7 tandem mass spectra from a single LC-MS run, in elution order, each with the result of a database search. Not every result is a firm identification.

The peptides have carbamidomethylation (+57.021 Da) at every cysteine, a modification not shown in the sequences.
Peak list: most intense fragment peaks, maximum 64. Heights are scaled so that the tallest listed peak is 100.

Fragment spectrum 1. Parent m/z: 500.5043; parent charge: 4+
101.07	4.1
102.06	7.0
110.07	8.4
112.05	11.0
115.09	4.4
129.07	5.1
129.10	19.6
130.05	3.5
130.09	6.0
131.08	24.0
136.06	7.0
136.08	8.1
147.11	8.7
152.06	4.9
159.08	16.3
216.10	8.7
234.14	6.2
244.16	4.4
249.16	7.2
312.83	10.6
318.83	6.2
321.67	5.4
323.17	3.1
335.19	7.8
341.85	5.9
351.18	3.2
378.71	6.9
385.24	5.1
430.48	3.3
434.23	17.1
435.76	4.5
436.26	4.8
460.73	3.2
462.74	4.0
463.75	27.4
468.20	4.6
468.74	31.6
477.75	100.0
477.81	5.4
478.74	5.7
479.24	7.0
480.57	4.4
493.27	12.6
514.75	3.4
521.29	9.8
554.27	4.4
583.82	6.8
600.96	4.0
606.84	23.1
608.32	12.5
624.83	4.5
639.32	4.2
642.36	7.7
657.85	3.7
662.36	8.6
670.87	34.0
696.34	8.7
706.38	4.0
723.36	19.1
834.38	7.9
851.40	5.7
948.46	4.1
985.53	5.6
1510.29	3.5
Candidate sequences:
  RSRQNPQSPPQDSSVTSK - 99%
Modified residues: none | Calculated mass: 1997.9879 Da | Precursor mass error: +0.1 ppm | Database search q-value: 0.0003
Labelled peaks:
101.07	4.1 <imm. Q>
102.06	7.0 <?>
110.07	8.4 <?>
112.05	11.0 <?>
115.09	4.4 <?>
129.07	5.1 <?>
129.10	19.6 <y1-H2O+>
130.05	3.5 <?>
130.09	6.0 <y1-NH3+>
131.08	24.0 <?>
136.06	7.0 <?>
136.08	8.1 <?>
147.11	8.7 <y1+>
152.06	4.9 <?>
159.08	16.3 <?>
216.10	8.7 <internal-QS>
234.14	6.2 <y2+>
244.16	4.4 <?>
249.16	7.2 <?>
312.83	10.6 <?>
318.83	6.2 <b8+++>
321.67	5.4 <b5++>
323.17	3.1 <internal-PPQ>
335.19	7.8 <y3+>
341.85	5.9 <?>
351.18	3.2 <b9+++>
378.71	6.9 <?>
385.24	5.1 <?>
430.48	3.3 <?>
434.23	17.1 <b7++>
435.76	4.5 <?>
436.26	4.8 <?>
460.73	3.2 <?>
462.74	4.0 <?>
463.75	27.4 <?>
468.20	4.6 <?>
468.74	31.6 <b8-H2O++>
477.75	100.0 <b8++>
477.81	5.4 <?>
478.74	5.7 <?>
479.24	7.0 <?>
480.57	4.4 <?>
493.27	12.6 <?>
514.75	3.4 <y10-NH3++>
521.29	9.8 <y5+>
554.27	4.4 <?>
583.82	6.8 <?>
600.96	4.0 <?>
606.84	23.1 <?>
608.32	12.5 <y6+>
624.83	4.5 <?>
639.32	4.2 <?>
642.36	7.7 <?>
657.85	3.7 <?>
662.36	8.6 <?>
670.87	34.0 <?>
696.34	8.7 <b12++>
706.38	4.0 <?>
723.36	19.1 <y7+>
834.38	7.9 <y8-NH3+>
851.40	5.7 <y8+>
948.46	4.1 <y9+>
985.53	5.6 <?>
1510.29	3.5 <?>

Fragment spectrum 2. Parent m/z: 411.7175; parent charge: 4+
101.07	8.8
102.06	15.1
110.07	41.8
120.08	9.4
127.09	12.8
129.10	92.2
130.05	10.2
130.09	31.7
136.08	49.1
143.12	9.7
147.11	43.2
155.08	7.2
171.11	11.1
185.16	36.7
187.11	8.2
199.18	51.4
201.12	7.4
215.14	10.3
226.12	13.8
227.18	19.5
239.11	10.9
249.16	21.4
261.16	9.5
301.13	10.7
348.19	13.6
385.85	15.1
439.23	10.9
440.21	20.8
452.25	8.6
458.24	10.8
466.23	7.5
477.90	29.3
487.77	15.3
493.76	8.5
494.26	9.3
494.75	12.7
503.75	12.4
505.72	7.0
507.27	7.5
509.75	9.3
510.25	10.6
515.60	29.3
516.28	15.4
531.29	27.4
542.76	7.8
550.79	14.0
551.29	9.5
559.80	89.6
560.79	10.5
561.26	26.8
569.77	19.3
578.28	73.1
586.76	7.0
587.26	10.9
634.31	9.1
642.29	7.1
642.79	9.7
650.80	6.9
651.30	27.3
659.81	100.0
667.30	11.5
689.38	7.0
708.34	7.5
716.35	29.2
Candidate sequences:
  VLLYHREQEQSNK - 95%
Modified residues: none | Calculated mass: 1642.8427 Da | Precursor mass error: -1.1 ppm | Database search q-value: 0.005
Labelled peaks:
101.07	8.8 <imm. Q>
102.06	15.1 <imm. E>
110.07	41.8 <imm. H>
120.08	9.4 <?>
127.09	12.8 <?>
129.10	92.2 <y1-H2O+>
130.05	10.2 <?>
130.09	31.7 <y1-NH3+>
136.08	49.1 <imm. Y>
143.12	9.7 <?>
147.11	43.2 <y1+>
155.08	7.2 <?>
171.11	11.1 <?>
185.16	36.7 <a2+>
187.11	8.2 <?>
199.18	51.4 <internal-LL-CO>
201.12	7.4 <?>
215.14	10.3 <?>
226.12	13.8 <?>
227.18	19.5 <internal-LL>
239.11	10.9 <?>
249.16	21.4 <?>
261.16	9.5 <y2+>
301.13	10.7 <internal-YH>
348.19	13.6 <y3+>
385.85	15.1 <y9+++>
439.23	10.9 <?>
440.21	20.8 <y10+++>
452.25	8.6 <?>
458.24	10.8 <?>
466.23	7.5 <?>
477.90	29.3 <y11+++>
487.77	15.3 <?>
493.76	8.5 <?>
494.26	9.3 <?>
494.75	12.7 <?>
503.75	12.4 <?>
505.72	7.0 <?>
507.27	7.5 <?>
509.75	9.3 <y8++>
510.25	10.6 <y8++ isotope>
515.60	29.3 <y12+++>
516.28	15.4 <?>
531.29	27.4 <?>
542.76	7.8 <?>
550.79	14.0 <?>
551.29	9.5 <?>
559.80	89.6 <?>
560.79	10.5 <?>
561.26	26.8 <?>
569.77	19.3 <y9-NH3++>
578.28	73.1 <y9++>
586.76	7.0 <?>
587.26	10.9 <?>
634.31	9.1 <?>
642.29	7.1 <?>
642.79	9.7 <?>
650.80	6.9 <y10-H2O++>
651.30	27.3 <y10-NH3++>
659.81	100.0 <y10++>
667.30	11.5 <?>
689.38	7.0 <?>
708.34	7.5 <?>
716.35	29.2 <y11++>

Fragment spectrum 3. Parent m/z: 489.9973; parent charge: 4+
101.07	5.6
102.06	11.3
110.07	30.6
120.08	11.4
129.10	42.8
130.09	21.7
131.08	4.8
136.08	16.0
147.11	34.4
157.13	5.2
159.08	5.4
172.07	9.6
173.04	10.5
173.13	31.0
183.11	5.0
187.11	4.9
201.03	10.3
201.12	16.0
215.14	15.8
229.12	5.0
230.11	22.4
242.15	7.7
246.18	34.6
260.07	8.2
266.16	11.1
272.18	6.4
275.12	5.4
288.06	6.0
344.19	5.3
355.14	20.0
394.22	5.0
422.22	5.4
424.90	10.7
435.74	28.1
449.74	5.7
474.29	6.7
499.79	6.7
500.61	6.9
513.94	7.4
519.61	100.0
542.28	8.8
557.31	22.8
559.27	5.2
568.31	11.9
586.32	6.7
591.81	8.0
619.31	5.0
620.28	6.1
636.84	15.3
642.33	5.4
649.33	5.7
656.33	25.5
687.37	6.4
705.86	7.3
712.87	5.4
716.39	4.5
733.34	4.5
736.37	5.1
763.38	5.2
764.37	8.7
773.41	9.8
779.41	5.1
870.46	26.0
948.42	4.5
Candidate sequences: unknown

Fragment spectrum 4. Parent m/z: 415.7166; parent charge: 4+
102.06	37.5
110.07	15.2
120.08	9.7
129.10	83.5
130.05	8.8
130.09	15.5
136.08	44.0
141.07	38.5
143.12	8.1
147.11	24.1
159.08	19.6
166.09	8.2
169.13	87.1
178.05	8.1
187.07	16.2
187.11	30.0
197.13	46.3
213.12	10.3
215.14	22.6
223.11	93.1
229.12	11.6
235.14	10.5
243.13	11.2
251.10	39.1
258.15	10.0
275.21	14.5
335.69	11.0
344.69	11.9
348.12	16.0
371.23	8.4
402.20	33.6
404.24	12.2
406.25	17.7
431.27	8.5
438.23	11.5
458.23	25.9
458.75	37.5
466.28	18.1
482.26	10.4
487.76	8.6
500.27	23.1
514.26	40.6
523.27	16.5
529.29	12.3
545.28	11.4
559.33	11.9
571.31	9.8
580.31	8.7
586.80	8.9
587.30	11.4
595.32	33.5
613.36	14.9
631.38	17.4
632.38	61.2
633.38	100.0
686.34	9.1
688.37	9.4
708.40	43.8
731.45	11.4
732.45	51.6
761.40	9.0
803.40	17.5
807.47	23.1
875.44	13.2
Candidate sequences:
  KEAELDVNEELDKK - 90%
Modified residues: none | Calculated mass: 1658.8363 Da | Precursor mass error: +0.6 ppm | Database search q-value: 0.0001
Labelled peaks:
102.06	37.5 <imm. E>
110.07	15.2 <?>
120.08	9.7 <?>
129.10	83.5 <y1-H2O+>
130.05	8.8 <?>
130.09	15.5 <y1-NH3+>
136.08	44.0 <?>
141.07	38.5 <?>
143.12	8.1 <?>
147.11	24.1 <y1+>
159.08	19.6 <?>
166.09	8.2 <?>
169.13	87.1 <?>
178.05	8.1 <?>
187.07	16.2 <?>
187.11	30.0 <y3-NH3++>
197.13	46.3 <?>
213.12	10.3 <?>
215.14	22.6 <?>
223.11	93.1 <?>
229.12	11.6 <?>
235.14	10.5 <?>
243.13	11.2 <?>
251.10	39.1 <?>
258.15	10.0 <b2+>
275.21	14.5 <y2+>
335.69	11.0 <?>
344.69	11.9 <?>
348.12	16.0 <?>
371.23	8.4 <?>
402.20	33.6 <?>
404.24	12.2 <?>
406.25	17.7 <?>
431.27	8.5 <?>
438.23	11.5 <y7++>
458.23	25.9 <b4+>
458.75	37.5 <?>
466.28	18.1 <?>
482.26	10.4 <?>
487.76	8.6 <y8++>
500.27	23.1 <?>
514.26	40.6 <?>
523.27	16.5 <?>
529.29	12.3 <?>
545.28	11.4 <y9++>
559.33	11.9 <?>
571.31	9.8 <b5+>
580.31	8.7 <?>
586.80	8.9 <?>
587.30	11.4 <?>
595.32	33.5 <?>
613.36	14.9 <?>
631.38	17.4 <?>
632.38	61.2 <?>
633.38	100.0 <?>
686.34	9.1 <b6+>
688.37	9.4 <?>
708.40	43.8 <?>
731.45	11.4 <?>
732.45	51.6 <?>
761.40	9.0 <y6+>
803.40	17.5 <?>
807.47	23.1 <?>
875.44	13.2 <y7+>

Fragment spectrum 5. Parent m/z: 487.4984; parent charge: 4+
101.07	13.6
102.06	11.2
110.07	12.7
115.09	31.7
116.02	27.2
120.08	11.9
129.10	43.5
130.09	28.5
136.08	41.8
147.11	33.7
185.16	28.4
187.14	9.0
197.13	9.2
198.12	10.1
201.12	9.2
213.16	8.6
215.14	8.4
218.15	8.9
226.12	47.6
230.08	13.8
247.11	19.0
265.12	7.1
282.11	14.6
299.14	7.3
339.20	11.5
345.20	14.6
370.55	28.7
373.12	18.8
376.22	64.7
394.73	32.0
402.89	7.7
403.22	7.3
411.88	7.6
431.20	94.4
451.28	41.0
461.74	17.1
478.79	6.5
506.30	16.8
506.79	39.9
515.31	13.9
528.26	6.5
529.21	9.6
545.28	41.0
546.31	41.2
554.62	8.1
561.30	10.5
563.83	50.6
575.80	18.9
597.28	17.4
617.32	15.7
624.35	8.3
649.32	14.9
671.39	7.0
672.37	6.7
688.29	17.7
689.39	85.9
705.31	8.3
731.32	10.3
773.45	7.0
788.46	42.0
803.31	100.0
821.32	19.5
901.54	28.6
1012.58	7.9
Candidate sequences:
  EYRPCDPQLVSERVAK - 90%
Modified residues: only the fixed ones | Calculated mass: 1945.9680 Da | Precursor mass error: -1.8 ppm | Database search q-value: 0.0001
Labelled peaks:
101.07	13.6 <imm. Q>
102.06	11.2 <a1+>
110.07	12.7 <?>
115.09	31.7 <?>
116.02	27.2 <?>
120.08	11.9 <?>
129.10	43.5 <y1-H2O+>
130.09	28.5 <y1-NH3+>
136.08	41.8 <imm. Y>
147.11	33.7 <y1+>
185.16	28.4 <internal-LV-CO>
187.14	9.0 <?>
197.13	9.2 <?>
198.12	10.1 <internal-PQ-CO>
201.12	9.2 <y2-NH3+>
213.16	8.6 <internal-LV>
215.14	8.4 <?>
218.15	8.9 <y2+>
226.12	47.6 <internal-PQ>
230.08	13.8 <?>
247.11	19.0 <?>
265.12	7.1 <a2+>
282.11	14.6 <?>
299.14	7.3 <?>
339.20	11.5 <internal-PQL>
345.20	14.6 <y6++>
370.55	28.7 <?>
373.12	18.8 <internal-PCD>
376.22	64.7 <y10+++>
394.73	32.0 <y7++>
402.89	7.7 <?>
403.22	7.3 <?>
411.88	7.6 <?>
431.20	94.4 <b3-H2O+>
451.28	41.0 <y8++>
461.74	17.1 <?>
478.79	6.5 <?>
506.30	16.8 <y9-H2O++>
506.79	39.9 <y9-NH3++>
515.31	13.9 <y9++>
528.26	6.5 <b4-H2O+>
529.21	9.6 <internal-RPCD>
545.28	41.0 <?>
546.31	41.2 <?>
554.62	8.1 <?>
561.30	10.5 <?>
563.83	50.6 <y10++>
575.80	18.9 <?>
597.28	17.4 <?>
617.32	15.7 <?>
624.35	8.3 <?>
649.32	14.9 <?>
671.39	7.0 <y6-H2O+>
672.37	6.7 <y6-NH3+>
688.29	17.7 <b5-H2O+>
689.39	85.9 <y6+>
705.31	8.3 <?>
731.32	10.3 <?>
773.45	7.0 <?>
788.46	42.0 <y7+>
803.31	100.0 <b6-H2O+>
821.32	19.5 <b6+>
901.54	28.6 <y8+>
1012.58	7.9 <y9-NH3+>

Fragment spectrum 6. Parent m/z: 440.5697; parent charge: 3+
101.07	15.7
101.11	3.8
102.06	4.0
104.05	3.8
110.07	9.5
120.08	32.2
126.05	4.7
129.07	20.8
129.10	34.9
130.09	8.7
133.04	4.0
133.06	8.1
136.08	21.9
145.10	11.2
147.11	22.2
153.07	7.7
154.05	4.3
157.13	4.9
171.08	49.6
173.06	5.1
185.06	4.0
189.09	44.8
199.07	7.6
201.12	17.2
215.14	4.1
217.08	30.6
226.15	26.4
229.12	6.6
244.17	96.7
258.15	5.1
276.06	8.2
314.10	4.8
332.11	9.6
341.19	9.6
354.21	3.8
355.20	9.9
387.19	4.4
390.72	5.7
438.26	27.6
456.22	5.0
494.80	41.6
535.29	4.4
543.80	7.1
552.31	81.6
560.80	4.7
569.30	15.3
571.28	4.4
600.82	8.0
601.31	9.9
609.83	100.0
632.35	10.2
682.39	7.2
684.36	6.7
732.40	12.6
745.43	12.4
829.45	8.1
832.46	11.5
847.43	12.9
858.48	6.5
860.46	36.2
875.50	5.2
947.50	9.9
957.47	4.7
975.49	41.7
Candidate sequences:
  TDDIARIYQPK - 99%
Modified residues: none | Calculated mass: 1318.6881 Da | Precursor mass error: -0.6 ppm | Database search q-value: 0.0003
Labelled peaks:
101.07	15.7 <imm. Q>
101.11	3.8 <imm. K>
102.06	4.0 <?>
104.05	3.8 <?>
110.07	9.5 <?>
120.08	32.2 <?>
126.05	4.7 <?>
129.07	20.8 <?>
129.10	34.9 <y1-H2O+>
130.09	8.7 <y1-NH3+>
133.04	4.0 <?>
133.06	8.1 <?>
136.08	21.9 <imm. Y>
145.10	11.2 <?>
147.11	22.2 <y1+>
153.07	7.7 <?>
154.05	4.3 <?>
157.13	4.9 <?>
171.08	49.6 <?>
173.06	5.1 <?>
185.06	4.0 <?>
189.09	44.8 <a2+>
199.07	7.6 <b2-H2O+>
201.12	17.2 <internal-DI-CO>
215.14	4.1 <?>
217.08	30.6 <b2+>
226.15	26.4 <y2-H2O+>
229.12	6.6 <internal-DI>
244.17	96.7 <y2+>
258.15	5.1 <?>
276.06	8.2 <?>
314.10	4.8 <b3-H2O+>
332.11	9.6 <b3+>
341.19	9.6 <?>
354.21	3.8 <y3-H2O+>
355.20	9.9 <y3-NH3+>
387.19	4.4 <?>
390.72	5.7 <?>
438.26	27.6 <y7++>
456.22	5.0 <?>
494.80	41.6 <y8++>
535.29	4.4 <y4+>
543.80	7.1 <y9-NH3++>
552.31	81.6 <y9++>
560.80	4.7 <?>
569.30	15.3 <?>
571.28	4.4 <?>
600.82	8.0 <y10-H2O++>
601.31	9.9 <y10-NH3++>
609.83	100.0 <y10++>
632.35	10.2 <?>
682.39	7.2 <?>
684.36	6.7 <?>
732.40	12.6 <?>
745.43	12.4 <?>
829.45	8.1 <?>
832.46	11.5 <?>
847.43	12.9 <?>
858.48	6.5 <y7-NH3+>
860.46	36.2 <?>
875.50	5.2 <y7+>
947.50	9.9 <?>
957.47	4.7 <?>
975.49	41.7 <?>

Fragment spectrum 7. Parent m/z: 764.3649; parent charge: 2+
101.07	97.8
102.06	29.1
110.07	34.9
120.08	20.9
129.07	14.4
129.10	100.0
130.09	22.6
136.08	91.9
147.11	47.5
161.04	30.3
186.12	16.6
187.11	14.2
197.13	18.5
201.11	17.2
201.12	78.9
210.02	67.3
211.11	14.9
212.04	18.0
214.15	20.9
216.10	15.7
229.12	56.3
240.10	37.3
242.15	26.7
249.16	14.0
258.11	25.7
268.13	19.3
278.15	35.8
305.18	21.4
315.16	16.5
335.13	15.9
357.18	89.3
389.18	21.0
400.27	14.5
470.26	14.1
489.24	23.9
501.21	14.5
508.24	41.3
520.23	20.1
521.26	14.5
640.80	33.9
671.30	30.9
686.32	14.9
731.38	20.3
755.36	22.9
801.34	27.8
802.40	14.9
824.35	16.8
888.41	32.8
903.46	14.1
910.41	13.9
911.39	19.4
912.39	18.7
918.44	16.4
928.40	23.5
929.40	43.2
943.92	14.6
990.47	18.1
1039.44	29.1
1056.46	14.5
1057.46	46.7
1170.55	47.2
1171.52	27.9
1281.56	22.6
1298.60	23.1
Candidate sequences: no reliable match

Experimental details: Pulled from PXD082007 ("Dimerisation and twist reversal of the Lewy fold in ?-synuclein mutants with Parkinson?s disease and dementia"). Species sampled: Homo sapiens. Conditions of this sample: material: brain; extract: sarkosyl-insoluble fraction; method: label-free LC-MS/MS, Q Exactive Plus. The proteins were cleaved with trypsin. Peptide fragmentation: HCD.